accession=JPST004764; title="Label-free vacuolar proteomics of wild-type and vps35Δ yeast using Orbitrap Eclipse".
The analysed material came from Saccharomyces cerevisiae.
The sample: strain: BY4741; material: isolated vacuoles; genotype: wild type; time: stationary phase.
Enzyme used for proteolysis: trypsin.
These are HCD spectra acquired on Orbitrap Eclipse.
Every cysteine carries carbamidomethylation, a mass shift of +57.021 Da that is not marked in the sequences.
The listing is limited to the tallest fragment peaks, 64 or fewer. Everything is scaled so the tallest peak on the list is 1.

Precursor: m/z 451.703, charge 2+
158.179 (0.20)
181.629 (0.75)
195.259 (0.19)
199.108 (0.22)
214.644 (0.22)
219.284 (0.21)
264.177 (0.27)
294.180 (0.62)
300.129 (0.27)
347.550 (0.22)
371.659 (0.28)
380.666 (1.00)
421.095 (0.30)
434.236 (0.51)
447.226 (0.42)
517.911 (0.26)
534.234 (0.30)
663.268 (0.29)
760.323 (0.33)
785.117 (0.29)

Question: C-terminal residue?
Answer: The residue is serine (S).

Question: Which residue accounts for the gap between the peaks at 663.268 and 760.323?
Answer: Observed 97.055, residue mass 97.053, matched to proline (P).

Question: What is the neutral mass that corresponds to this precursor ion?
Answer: Taking the proton mass 1.00728 off the m/z and then multiplying by 2 gives 901.391 Da.

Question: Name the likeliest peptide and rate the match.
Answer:
1) AAPESFHGS, near certain

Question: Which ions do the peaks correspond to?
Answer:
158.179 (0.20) [?]
181.629 (0.75) [?]
195.259 (0.19) [?]
199.108 (0.22) [?]
214.644 (0.22) [?]
219.284 (0.21) [?]
264.177 (0.27) [?]
294.180 (0.62) [?]
300.129 (0.27) [y3]
347.550 (0.22) [?]
371.659 (0.28) [y7-H2O++]
380.666 (1.00) [y7++]
421.095 (0.30) [?]
434.236 (0.51) [?]
447.226 (0.42) [?]
517.911 (0.26) [?]
534.234 (0.30) [y5]
663.268 (0.29) [y6]
760.323 (0.33) [y7]
785.117 (0.29) [?]

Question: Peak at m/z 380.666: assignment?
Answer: m/z 380.666 corresponds to y7++, i.e. the last 7 residues (PESFHGS), charge 2+.